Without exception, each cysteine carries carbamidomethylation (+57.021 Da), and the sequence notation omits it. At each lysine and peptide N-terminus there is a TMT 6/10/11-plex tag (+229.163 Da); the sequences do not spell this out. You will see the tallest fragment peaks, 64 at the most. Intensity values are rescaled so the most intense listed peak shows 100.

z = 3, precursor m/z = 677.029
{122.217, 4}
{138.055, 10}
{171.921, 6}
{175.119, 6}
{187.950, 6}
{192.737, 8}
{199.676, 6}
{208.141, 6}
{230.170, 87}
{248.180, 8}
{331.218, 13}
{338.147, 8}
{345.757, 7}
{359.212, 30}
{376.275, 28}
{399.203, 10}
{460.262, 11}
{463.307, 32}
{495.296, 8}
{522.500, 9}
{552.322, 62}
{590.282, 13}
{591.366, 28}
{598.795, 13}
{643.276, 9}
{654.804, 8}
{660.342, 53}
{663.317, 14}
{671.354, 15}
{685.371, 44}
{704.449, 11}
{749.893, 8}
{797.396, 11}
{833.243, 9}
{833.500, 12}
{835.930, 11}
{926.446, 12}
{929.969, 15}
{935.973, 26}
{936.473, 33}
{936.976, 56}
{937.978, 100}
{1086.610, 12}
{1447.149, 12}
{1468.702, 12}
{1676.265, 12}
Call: ETAEHENRELQSK (99%)
Chemical formula: C79[13C]8H143N23[15N]2O30 | Matched intensity: 59% | Cleavages seen: 12 of 12 | From protein: Equilibrative nucleobase transporter 1 (SLC43A3, Q8NBI5) | Position in protein: 237-249 | Organism: Homo sapiens | Order not fixed by the main ion series: none
Peak labels:
- 230.17: whole tag
- 331.22: a1
- 338.15: int. AEH
- 359.21: b1
- 376.28: y1
- 399.20: b5(2+)
- 460.26: b2
- 463.31: y2
- 495.30: y6(2+)
- 552.32: y7(2+)
- 590.28: b8-17(2+)
- 591.37: y3
- 598.80: b8(2+)
- 654.80: b9-17(2+)
- 660.34: b4
- 663.32: b9(2+)
- 671.35: precursor-17(3+)
- 685.37: y9(2+)
- 704.45: y4
- 749.89: y10(2+)
- 797.40: b5
- 835.93: y12(2+)
- 926.45: b6
- 1086.61: y7-17

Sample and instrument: Organism: Homo sapiens. Conditions of this sample: material: lung tissue; clinical group: never-smoker lung adenocarcinoma without EGFR or ALK alteration; extract: tryptic peptides, high-pH reversed-phase fraction, global proteome; fraction: 10. The protease here was trypsin. MS instrument: Q Exactive | fragmentation: HCD.